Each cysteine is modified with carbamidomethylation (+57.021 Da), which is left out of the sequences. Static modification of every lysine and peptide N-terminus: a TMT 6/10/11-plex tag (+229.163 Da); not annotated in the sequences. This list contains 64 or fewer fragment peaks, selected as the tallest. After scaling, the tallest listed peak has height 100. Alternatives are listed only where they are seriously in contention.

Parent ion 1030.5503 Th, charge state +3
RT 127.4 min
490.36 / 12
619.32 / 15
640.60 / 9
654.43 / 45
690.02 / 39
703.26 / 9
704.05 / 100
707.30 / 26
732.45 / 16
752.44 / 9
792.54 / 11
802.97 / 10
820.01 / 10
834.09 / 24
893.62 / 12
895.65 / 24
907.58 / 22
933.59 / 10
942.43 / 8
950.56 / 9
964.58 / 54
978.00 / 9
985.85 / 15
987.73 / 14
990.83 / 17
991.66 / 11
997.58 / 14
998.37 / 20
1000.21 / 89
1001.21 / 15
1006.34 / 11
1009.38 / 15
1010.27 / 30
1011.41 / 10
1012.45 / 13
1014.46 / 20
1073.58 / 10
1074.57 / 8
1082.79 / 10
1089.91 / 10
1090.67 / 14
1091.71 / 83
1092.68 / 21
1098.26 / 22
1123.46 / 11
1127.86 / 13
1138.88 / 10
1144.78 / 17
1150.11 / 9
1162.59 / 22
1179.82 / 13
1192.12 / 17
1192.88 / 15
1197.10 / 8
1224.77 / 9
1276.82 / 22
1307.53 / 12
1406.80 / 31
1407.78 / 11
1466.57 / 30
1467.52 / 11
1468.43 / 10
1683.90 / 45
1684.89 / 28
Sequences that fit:
  CTTDENKVPYFNAPVYLENK (firm)
Chemical formula: C131[13C]12H220N29[15N]3O41S | Theoretical neutral mass: 3088.6148 Da | Intensity explained: 58% | Backbone bonds with an ion: 12 of 19 | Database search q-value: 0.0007 | Source protein: H/ACA ribonucleoprotein complex subunit 1 (GAR1, Q9NY12) | Protein's organism: Homo sapiens | Precursor neutral mass: 3088.629 Da | Residues the ladder does not order: C1-D4, P9-F11, P14-V15, N19-K20
Fragment annotation:
| m/z | ion |
|---|---|
| 490.36 | y2 |
| 619.32 | y3 |
| 732.45 | y4 |
| 895.65 | y5 |
| 1091.71 | y7 |
| 1162.59 | y8 |
| 1276.82 | y9 |
| 1683.90 | y12 |
| 1127.86 | y15++ |
| 1192.12 | y16++ |
| 707.30 | b4 |
| 950.56 | b6 |
| 654.43 | b7++ |
| 1406.80 | b8 |
| 704.05 | b8++ |
| 907.58 | b11++ |
| 964.58 | b12++ |
| 1000.21 | b13++ |
| 1098.26 | b15++ |
| 1179.82 | b16++ |
| 752.44 | b9++ or y15+++ |
| 1092.68 | y7 iso1 |
| 1407.78 | b8 iso1 |
| 1684.89 | y12 iso1 |

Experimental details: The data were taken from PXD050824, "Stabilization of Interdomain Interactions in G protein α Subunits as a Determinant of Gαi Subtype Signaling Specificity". Sample from Homo sapiens. Peptides were generated by digestion with trypsin. MS instrument: Orbitrap Fusion | fragmentation: CID. Fragment m/z values are accurate only to about 0.5.